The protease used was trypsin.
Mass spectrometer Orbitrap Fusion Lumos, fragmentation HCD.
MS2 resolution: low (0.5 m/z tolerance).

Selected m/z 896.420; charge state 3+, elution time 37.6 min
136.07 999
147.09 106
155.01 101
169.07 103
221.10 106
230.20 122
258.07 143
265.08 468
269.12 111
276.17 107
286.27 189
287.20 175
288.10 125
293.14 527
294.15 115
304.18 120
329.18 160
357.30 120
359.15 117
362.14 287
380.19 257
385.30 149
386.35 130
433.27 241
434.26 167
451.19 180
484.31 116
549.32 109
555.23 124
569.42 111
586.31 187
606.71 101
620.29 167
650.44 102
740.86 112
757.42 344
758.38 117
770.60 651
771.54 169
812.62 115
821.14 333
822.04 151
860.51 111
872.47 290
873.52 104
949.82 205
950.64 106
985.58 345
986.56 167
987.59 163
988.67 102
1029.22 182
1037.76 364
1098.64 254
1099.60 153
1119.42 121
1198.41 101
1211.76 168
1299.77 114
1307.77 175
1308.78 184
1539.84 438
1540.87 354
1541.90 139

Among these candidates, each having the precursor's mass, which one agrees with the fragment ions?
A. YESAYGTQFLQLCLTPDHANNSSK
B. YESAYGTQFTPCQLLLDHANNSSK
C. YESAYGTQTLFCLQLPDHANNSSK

B

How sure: 0.99
Identified fragments: 147.09 (y1) | 549.32 (y5) | 620.29 (y6) | 757.42 (y7) | 872.47 (y8) | 985.58 (y9) | 1098.64 (y10) | 1211.76 (y11) | 1539.84 (y14) | 770.60 (y14^2) | 821.14 (y15^2) | 1037.76 (y19^2) | 1119.42 (y20^2) | 1198.41 (y22^2) | 293.14 (b2) | 380.19 (b3) | 451.19 (b4) | 304.18 (y3-NH3) | 362.14 (b3-H2O) | 433.27 (b4-H2O) | 265.08 (a2) | 586.31 (a5) | 136.07 (immonium Y) | 758.38 (y7+i) | 873.52 (y8+i) | 986.56 (y9+i) | 1099.60 (y10+i) | 1540.87 (y14+i)